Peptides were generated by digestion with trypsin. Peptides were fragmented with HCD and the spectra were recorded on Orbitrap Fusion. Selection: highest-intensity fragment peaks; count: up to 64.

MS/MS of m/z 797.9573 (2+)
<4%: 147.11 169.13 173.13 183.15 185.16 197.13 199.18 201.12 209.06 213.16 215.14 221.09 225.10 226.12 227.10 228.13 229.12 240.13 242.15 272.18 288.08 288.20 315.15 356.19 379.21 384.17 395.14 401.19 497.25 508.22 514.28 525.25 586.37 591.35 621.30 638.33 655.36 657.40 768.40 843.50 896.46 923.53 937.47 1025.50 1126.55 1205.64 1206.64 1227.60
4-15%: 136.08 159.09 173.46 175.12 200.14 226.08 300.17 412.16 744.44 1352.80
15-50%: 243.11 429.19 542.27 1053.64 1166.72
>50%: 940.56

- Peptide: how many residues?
  Length: 14 residues.

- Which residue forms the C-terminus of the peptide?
  Arginine, written R.

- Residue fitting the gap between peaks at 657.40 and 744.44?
  Subtraction gives 87.04, which matches the residue mass of serine (S) (87.03).

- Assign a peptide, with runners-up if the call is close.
  NQWLLPVSAGLQLR
Assignment confidence: 99%

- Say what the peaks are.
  {"y9": 940.56, "b3": 429.19, "b2": 243.11, "y10": 1053.64, "y11": 1166.72, "b4": 542.27, "y12": 1352.80, "W immonium": 159.09, "b2-NH3": 226.08, "b3-NH3": 412.16, "y7": 744.44, "y1": 175.12, "int(WL)": 300.17, "b4-NH3": 525.25, "int(WL-CO)": 272.18, "y9-NH3": 923.53, "b5": 655.36, "y5": 586.37, "int(PV)": 197.13, "y8": 843.50, "int(PV-CO)": 169.13, "y6": 657.40, "a3": 401.19, "b5-NH3": 638.33, "int(LQ)": 242.15, "b2-H2O": 225.10, "y2": 288.20, "int(QW)": 315.15, "a4": 514.28}

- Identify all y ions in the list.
  y1, y2, y5, y6, y7, y8, y9, y10, y11 and y12.

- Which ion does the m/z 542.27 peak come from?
  The m/z 542.27 peak is b4, meaning the first 4 residues (NQWL), charge 1+.

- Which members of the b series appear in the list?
  b2, b3, b4 and b5.

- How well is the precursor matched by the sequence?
  Calculated m/z 797.9568 implies an error of +0.6 ppm.